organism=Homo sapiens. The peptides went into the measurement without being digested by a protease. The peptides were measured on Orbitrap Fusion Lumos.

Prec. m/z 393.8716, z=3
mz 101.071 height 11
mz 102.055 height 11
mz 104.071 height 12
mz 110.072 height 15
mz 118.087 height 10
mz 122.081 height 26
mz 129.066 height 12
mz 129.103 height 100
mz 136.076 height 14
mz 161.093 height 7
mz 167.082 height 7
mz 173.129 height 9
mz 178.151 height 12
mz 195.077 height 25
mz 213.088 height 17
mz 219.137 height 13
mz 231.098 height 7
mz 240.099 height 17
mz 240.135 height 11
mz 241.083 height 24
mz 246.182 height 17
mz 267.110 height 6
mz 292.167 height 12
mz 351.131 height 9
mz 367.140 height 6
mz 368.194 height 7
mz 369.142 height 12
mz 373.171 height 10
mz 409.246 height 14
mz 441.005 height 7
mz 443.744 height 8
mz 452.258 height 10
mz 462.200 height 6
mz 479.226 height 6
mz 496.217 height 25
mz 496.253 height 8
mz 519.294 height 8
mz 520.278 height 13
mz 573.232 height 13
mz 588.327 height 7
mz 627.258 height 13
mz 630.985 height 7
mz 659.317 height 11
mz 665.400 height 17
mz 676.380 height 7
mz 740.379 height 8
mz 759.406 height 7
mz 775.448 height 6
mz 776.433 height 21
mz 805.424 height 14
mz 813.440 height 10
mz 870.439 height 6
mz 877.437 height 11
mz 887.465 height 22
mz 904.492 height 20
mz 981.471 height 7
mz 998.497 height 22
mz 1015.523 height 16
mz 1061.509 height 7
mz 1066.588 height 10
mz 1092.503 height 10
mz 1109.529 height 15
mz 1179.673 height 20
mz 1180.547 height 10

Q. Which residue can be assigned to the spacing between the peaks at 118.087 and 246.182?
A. The gap amounts to 128.095; the matching residue is lysine (K) at residue mass 128.095.

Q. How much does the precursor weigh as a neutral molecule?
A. The m/z less the proton mass (1.00728), all multiplied by 3, is 1178.593 Da.

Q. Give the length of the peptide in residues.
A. Number of residues: 9.

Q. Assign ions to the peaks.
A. 118.087 y1, 246.182 y2, 409.246 y3, 665.400 y5, 519.294 y4-18, 520.278 y4-17, 776.433 y6-17, 904.492 y7-17, 241.083 b2-18, 369.142 b3-18, 102.055 a1, 231.098 a2, 101.071 Imm-Q, 136.076 Imm-Y

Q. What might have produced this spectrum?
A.
#1 EEQQKQYKV	99%

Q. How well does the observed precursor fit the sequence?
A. m/z (calc) = 393.8717; error = -0.2 ppm.